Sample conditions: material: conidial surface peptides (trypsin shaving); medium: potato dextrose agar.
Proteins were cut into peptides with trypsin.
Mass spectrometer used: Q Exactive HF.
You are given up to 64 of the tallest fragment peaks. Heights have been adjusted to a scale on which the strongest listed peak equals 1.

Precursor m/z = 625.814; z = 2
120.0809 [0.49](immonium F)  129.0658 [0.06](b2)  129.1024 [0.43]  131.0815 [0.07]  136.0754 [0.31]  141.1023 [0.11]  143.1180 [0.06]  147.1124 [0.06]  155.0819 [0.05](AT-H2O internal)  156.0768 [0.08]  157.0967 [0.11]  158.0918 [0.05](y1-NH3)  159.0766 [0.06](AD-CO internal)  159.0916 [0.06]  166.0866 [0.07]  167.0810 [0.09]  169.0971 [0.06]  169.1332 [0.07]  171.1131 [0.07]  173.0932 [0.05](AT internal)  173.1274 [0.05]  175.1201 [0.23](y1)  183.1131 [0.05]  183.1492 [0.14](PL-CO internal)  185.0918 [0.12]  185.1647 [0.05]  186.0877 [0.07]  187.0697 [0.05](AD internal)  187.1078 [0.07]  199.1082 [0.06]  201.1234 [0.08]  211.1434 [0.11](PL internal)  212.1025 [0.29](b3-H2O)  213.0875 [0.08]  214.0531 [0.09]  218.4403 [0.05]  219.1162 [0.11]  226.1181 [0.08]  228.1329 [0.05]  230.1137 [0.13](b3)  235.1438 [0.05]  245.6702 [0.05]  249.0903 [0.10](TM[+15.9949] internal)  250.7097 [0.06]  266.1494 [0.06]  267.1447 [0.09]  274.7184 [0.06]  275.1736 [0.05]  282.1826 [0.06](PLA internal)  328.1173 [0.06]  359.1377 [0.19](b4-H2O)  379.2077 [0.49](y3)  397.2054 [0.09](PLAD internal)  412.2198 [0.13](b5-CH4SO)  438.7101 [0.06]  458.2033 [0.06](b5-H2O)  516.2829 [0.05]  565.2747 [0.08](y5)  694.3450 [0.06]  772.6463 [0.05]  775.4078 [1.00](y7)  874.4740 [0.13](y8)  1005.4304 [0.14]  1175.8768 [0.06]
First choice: GATM[+15.9949]VPLADFGR
Posterior probability: 0.99
Modified residues: oxidation on M4; Theoretical neutral mass: 1249.6125 Da; Matched intensity: 53%; Cleavages seen: 7 of 11; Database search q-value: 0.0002; Protein: Aspergillopepsin, putaitve (AFUA_7G01200, Q4WAG2); Measured neutral mass: 1249.613 Da; Specificity: one end was not made by the enzyme